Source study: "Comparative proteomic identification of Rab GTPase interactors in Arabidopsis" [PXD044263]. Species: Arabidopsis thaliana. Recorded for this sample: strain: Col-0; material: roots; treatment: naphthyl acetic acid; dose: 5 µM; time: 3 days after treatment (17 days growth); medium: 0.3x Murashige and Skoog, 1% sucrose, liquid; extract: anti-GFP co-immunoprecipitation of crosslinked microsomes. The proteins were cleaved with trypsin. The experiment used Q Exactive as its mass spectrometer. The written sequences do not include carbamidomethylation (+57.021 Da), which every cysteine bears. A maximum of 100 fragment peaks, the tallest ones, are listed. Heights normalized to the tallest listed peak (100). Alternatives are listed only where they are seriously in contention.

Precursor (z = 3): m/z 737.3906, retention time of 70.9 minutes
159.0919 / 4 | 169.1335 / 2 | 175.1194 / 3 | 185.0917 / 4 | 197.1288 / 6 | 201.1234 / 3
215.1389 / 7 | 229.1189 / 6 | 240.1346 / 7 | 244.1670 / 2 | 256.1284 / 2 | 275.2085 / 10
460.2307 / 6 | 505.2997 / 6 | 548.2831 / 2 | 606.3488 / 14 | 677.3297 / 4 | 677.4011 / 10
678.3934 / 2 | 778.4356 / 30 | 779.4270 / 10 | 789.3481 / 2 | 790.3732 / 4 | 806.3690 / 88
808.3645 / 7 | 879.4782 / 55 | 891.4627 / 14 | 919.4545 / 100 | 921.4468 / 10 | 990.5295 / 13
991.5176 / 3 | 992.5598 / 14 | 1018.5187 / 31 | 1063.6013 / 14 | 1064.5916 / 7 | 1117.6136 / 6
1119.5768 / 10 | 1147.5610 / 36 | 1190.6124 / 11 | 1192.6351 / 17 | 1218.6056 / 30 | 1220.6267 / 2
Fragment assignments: 275.2085 -> y2 +KK; 505.2997 -> y4 +TE; 606.3488 -> y5 +T; 778.4356 -> y7 +TA; 879.4782 -> y8 +T; 992.5598 -> y9 +I; 1063.6013 -> y10 +A; 1192.6351 -> y11 +E; 548.2831 -> b4; 677.3297 -> b5 +E; 806.3690 -> b6 +E; 919.4545 -> b7 +L; 460.2307 -> b7++; 1018.5187 -> b8 +V; 1147.5610 -> b9 +E; 1218.6056 -> b10 +A; 789.3481 -> b6-NH3; 891.4627 -> a7; 990.5295 -> a8; 1119.5768 -> a9; 1190.6124 -> a10; 197.1288 -> int(IT-H2O); 201.1234 -> int(VE-CO); 215.1389 -> int(IT); 229.1189 -> int(VE)
Ranking:
#1 VRYEEELVEAITTATTEKK (99%)
Error: +1.0 ppm
Explained intensity: 86%
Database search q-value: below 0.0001
Measured neutral mass: 2209.150 Da
Order not shown by the fragments: V1-E4, T13-A14, T16-E17